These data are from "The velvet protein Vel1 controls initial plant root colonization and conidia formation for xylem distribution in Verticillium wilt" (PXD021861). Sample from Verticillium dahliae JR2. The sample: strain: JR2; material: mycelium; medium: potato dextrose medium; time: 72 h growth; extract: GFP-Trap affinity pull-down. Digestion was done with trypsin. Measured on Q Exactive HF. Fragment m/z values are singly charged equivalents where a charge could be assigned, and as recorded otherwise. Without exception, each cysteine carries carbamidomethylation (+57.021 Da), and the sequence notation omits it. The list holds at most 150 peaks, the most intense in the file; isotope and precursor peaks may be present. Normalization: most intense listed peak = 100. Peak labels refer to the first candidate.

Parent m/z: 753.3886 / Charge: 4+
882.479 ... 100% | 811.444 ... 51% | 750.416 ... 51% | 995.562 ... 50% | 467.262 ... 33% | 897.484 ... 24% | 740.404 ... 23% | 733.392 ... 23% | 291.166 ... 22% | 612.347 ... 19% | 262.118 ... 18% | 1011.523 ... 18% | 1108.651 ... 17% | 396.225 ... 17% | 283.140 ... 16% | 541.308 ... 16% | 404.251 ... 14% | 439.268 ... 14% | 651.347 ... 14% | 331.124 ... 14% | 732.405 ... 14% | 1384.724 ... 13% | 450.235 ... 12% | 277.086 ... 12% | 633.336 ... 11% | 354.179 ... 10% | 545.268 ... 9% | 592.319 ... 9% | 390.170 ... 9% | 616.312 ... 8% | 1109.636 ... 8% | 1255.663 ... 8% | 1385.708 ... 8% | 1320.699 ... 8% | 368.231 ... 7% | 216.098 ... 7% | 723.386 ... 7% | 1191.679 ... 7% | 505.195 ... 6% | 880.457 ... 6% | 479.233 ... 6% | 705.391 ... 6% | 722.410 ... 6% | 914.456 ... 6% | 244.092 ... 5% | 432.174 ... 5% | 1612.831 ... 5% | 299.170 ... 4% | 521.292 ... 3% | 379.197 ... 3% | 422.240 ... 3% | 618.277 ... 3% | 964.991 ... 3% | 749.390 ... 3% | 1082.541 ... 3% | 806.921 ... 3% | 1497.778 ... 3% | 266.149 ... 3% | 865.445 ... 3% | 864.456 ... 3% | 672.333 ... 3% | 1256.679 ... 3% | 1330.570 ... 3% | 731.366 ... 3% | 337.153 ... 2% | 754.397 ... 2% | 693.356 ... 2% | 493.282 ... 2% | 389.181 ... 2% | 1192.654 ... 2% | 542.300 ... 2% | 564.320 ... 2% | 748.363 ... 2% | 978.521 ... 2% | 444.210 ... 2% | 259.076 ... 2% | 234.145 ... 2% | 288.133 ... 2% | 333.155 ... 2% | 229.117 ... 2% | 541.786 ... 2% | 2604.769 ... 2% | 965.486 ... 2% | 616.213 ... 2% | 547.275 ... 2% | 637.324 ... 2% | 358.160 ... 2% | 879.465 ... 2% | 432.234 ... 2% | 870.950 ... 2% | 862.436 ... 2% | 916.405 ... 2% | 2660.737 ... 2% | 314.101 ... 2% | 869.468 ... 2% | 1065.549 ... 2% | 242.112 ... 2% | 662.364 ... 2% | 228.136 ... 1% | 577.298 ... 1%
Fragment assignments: 234.145 y(2) +SK | 291.166 y(3) +G | 404.251 y(4) +I | 541.308 y(5) +H | 612.347 y(6) +A | 740.404 y(7) +Q | 811.444 y(8) +A | 882.479 y(9) +A | 995.562 y(10) +L | 1108.651 y(11) +L | 1384.724 y(13) +EM(ox) | 1612.831 y(15) +DI | 806.921 y(15)(2+) | 870.950 y(16)(2+) +Q | 964.991 y(18)(2+) +TS | 354.179 b(4) | 467.262 b(5) +L | 564.320 b(6) +P | 651.347 b(7) +S | 750.416 b(8) +V | 897.484 b(9) +F | 1011.523 b(10) +N | 723.386 y(7)-17 | 865.445 y(9)-17 | 1191.679 y(12)-64 | 862.436 y(16)-17(2+) | 337.153 b(4)-17 | 450.235 b(5)-17 | 633.336 b(7)-18 | 732.405 b(8)-18 | 733.392 b(8)-17 | 879.465 b(9)-18 | 880.457 b(9)-17 | 439.268 a(5) | 216.098 internal SQ | 228.136 internal NL | 229.117 internal DI | 244.092 internal QD | 259.076 internal EM(ox)-18 | 262.118 internal FN | 277.086 internal EM(ox) | 283.140 internal PAN | 299.170 internal ANL | 331.124 internal SQD | 333.155 internal FNA | 358.160 internal DIE | 390.170 internal IEM(ox) | 396.225 internal PANL | 432.174 internal TSQD | 444.210 internal SQDI | 505.195 internal DIEM(ox) | 545.268 internal PSVFN | 616.312 internal PSVFNA | 965.486 y(18)(2+) iso1
Proposed sequence: APANLPSVFNATSQDIEM(ox)LLAAQAHIGSK, probability 0.98
Monoisotopic mass: 3009.5230 Da
Precursor mass error: +0.8 ppm
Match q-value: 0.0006
Protein: Small ribosomal subunit protein uS2 (RPS0, A0A2J8CH84)
Taxon: Verticillium dahliae
Observed mass: 3009.525 Da
Order not fixed by the main ion series: A1-N4, T12-S13, D15-I16, E17-M18, S28-K29